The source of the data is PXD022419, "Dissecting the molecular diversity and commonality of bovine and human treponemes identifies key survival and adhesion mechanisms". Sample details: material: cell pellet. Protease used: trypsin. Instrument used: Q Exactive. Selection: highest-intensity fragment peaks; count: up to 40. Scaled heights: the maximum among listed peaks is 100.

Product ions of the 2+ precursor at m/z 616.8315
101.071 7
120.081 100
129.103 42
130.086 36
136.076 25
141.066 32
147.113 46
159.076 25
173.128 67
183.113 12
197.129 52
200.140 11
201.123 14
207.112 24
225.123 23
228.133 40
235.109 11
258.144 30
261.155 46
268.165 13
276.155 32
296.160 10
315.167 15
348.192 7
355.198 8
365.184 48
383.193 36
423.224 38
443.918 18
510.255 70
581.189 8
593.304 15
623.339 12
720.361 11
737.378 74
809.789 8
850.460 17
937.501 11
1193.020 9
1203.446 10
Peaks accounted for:
- y1, 147.113
- y2, 276.155
- y3, 423.224
- y4, 510.255
- y5, 623.339
- y6, 737.378
- y7, 850.460
- y8, 937.501
- b2, 225.123
- b3, 296.160
- b4, 383.193
- y1-H2O, 129.103
- y1-NH3, 130.086
- y2-H2O, 258.144
- y6-NH3, 720.361
- b2-H2O, 207.112
- b4-H2O, 365.184
- a2, 197.129
- a3, 268.165
- a4, 355.198
- int AS-H2O, 141.066
- int AS, 159.076
- int SL-CO, 173.128
- int SL-H2O, 183.113
- int LN-CO, 200.140
- int SL, 201.123
- int LN, 228.133
- int SF, 235.109
- int SLN, 315.167
- int LSF, 348.192
- imm Q, 101.071
- imm F, 120.081
Suggested sequence: [-17.0265]-QLASLNLSFEK, 99%
Mods: cyclisation to pyroglutamate on the N-terminus | Molecular formula: C56H89N13O18 | Monoisotopic mass: 1231.6449 Da | Cleavages seen: 9 of 10 | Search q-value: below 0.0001 | From protein: FprA family A-type flavoprotein (FUT82_10555, A0AAE6IUG6) | Residues: 65-75 | Measured neutral mass: 1231.648 Da | Stretches of unproven order: Q1-L2